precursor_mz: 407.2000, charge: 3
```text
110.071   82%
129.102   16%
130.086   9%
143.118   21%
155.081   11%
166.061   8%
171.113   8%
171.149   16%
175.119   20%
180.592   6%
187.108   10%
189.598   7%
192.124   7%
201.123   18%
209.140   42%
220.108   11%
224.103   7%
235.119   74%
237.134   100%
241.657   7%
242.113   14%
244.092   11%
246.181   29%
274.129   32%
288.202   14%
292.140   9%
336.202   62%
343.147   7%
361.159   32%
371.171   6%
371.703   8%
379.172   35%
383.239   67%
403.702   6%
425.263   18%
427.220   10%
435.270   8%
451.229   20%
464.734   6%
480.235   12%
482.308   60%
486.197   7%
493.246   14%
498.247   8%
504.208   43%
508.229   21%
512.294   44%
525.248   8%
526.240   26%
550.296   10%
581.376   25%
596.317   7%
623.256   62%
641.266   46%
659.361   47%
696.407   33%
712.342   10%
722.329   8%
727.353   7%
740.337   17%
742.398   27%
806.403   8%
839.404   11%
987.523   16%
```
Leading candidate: VAGGEM[+15.9949]FSHLR
How sure: good
Protein: cAMP-dependent protein kinase catalytic subunit alpha (Prkaca, P05132); Residues: 124-134; Termini: one end was not made by the enzyme; Order not shown by the fragments: V1-A2, G3-E5
Annotated peaks: 110.07 (imm. H), 659.36 (y5), 512.29 (y4), 742.40 (y6-CH4SO), 143.12 (a2), 175.12 (y1), 425.26 (y3), 288.20 (y2), 493.25 (y9-CH4SO++), 171.11 (b2), 371.70 (y6-CH4SO++), 806.40 (y6), 525.25 (y9++), 403.70 (y6++)

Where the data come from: Derived from Mus musculus. The peptides result from digestion with trypsin. The peptide ions were fragmented by HCD; the mass spectrometer was Orbitrap Fusion Lumos.